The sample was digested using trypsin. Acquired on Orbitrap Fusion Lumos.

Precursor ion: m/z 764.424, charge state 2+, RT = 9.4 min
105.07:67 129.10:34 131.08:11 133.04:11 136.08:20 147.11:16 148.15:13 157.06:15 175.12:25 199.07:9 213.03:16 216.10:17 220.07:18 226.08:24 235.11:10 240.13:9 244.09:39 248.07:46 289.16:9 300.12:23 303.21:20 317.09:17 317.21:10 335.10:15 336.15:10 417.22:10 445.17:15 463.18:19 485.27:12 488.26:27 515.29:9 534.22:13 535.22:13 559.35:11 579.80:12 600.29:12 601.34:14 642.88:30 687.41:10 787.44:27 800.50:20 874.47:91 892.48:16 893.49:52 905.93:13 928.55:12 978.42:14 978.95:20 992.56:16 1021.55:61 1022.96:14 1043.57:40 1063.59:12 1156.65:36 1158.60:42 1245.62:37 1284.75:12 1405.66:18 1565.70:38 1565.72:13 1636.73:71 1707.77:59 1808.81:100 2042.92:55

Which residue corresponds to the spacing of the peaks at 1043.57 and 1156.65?
Gap 113.08: leucine or isoleucine (L/I), residue mass 113.08.

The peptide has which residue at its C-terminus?
K = lysine.

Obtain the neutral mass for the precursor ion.
1526.833 Da, which is the difference m/z − 1.00728 multiplied by 2.

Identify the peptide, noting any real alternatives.
NEKLDQLQLEGLK, probability 0.99

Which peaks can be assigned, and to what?
147.11 -> y(1), 317.21 -> y(3), 559.35 -> y(5), 687.41 -> y(6), 800.50 -> y(7), 928.55 -> y(8), 1043.57 -> y(9), 1156.65 -> y(10), 1284.75 -> y(11), 642.88 -> y(11)++, 244.09 -> b(2), 485.27 -> b(4), 600.29 -> b(5), 129.10 -> y(1)-H2O, 226.08 -> b(2)-H2O, 216.10 -> a(2)

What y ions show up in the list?
y1, y3, y5, y6, y7, y8, y9, y10 and y11.

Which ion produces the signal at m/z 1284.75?
m/z 1284.75 is assigned as y(11), that is, the last 11 residues (KLDQLQLEGLK), charge 1+.